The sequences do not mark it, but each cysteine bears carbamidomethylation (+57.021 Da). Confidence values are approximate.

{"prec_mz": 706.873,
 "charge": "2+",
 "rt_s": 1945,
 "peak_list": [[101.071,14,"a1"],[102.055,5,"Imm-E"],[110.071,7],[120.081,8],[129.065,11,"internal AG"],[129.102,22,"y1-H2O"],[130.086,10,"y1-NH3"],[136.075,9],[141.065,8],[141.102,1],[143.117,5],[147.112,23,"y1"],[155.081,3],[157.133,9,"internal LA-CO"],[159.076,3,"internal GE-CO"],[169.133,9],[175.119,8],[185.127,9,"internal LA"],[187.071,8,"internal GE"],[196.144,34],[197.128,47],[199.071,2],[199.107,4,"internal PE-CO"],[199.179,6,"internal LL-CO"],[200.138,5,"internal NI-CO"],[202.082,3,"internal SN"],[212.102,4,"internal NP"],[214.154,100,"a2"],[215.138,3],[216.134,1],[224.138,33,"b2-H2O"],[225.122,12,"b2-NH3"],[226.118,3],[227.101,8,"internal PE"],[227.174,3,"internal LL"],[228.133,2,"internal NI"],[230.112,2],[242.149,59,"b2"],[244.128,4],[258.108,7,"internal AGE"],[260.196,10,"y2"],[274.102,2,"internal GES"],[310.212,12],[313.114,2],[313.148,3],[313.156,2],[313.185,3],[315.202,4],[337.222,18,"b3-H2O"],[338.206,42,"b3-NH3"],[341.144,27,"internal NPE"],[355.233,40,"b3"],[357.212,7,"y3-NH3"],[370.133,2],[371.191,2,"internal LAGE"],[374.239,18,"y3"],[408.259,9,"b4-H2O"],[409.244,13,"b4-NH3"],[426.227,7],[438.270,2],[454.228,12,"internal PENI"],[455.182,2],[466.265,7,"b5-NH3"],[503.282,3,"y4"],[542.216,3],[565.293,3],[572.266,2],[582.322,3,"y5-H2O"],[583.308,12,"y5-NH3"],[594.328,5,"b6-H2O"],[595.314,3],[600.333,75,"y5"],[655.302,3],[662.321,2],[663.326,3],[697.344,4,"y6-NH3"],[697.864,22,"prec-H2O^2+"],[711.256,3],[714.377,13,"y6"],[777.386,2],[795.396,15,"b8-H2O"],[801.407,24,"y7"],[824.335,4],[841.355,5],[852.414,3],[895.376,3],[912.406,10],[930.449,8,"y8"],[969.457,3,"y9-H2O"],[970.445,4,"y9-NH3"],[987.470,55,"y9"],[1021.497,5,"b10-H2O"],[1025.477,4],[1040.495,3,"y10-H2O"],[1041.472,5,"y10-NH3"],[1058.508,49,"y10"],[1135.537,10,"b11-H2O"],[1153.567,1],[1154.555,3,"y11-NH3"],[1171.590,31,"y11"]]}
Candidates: {"QLLAGESNPENIK": "99%"}
Modified residues: none
Chemical formula: C60H101N17O22
Calculated monoisotopic mass: 1411.7307 Da
Backbone bonds with an ion: 11 of 12
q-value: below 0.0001
From protein: ENTH domain-containing protein (PTTT1_LOCUS24079, A0A8J9S9L4)
Residues: 359-371
Species: Phaeodactylum tricornutum
Neutral mass: 1411.731 Da
Residues the ladder does not order: Q1-L2

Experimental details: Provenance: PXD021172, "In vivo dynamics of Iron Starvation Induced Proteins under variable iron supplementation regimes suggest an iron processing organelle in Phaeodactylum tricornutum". Sample source (organism): Phaeodactylum tricornutum. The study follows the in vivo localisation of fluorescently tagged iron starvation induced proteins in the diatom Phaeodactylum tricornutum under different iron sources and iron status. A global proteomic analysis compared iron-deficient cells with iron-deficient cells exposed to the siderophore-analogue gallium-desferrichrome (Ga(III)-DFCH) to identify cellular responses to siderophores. Experimental condition: material: cells. Protease used: trypsin. The instrument was Q Exactive Plus.